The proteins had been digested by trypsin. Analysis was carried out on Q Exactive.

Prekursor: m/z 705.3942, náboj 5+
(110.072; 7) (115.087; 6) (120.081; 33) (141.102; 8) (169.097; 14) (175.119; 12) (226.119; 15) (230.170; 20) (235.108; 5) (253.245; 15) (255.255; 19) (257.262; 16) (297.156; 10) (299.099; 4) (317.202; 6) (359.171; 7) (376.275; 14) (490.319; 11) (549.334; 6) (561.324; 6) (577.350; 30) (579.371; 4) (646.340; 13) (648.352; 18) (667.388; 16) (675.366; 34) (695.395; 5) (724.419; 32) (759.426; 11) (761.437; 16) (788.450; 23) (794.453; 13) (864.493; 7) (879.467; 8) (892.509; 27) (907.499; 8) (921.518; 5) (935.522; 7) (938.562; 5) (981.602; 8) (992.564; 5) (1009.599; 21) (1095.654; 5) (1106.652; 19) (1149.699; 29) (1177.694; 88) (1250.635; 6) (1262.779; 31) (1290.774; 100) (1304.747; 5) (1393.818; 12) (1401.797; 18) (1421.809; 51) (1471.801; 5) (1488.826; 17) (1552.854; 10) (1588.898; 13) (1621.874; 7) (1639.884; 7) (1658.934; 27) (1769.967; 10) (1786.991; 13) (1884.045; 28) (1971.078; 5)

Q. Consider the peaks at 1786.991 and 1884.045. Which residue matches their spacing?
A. The residue mass of proline (P) is 97.053, which matches the gap of 97.054.

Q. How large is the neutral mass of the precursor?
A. The calculation (m/z − 1.00728) × 5 returns 3521.935 Da.

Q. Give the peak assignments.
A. 175.119 (y1); 667.388 (y5); 879.467 (y7); 1304.747 (y11); 1401.797 (y12); 1488.826 (y13); 794.453 (y14^2); 1658.934 (y15); 1786.991 (y16); 1884.045 (y17); 1971.078 (y18); 938.562 (b7); 1009.599 (b8); 1106.652 (b9); 1177.694 (b10); 1290.774 (b11); 1421.809 (b12); 1552.854 (b13); 1639.884 (b14); 1471.801 (y13-NH3); 1769.967 (y16-NH3); 992.564 (b8-NH3); 1621.874 (b14-H2O); 981.602 (a8); 1149.699 (a10); 1262.779 (a11); 1393.818 (a12); 141.102 (internal AP-CO); 169.097 (internal AP); 226.119 (internal PQ); 297.156 (internal PQA); 110.072 (imm. H); 230.170 (whole tag)

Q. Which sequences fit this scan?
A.
  [+229.1629]-GDRLPLGAPALMMSPQAVSPGLVRPDLLHER - 0.99

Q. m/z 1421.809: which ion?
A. Peak at m/z 1421.809, assigned b12: the first 12 residues (GDRLPLGAPALM), charge 1+.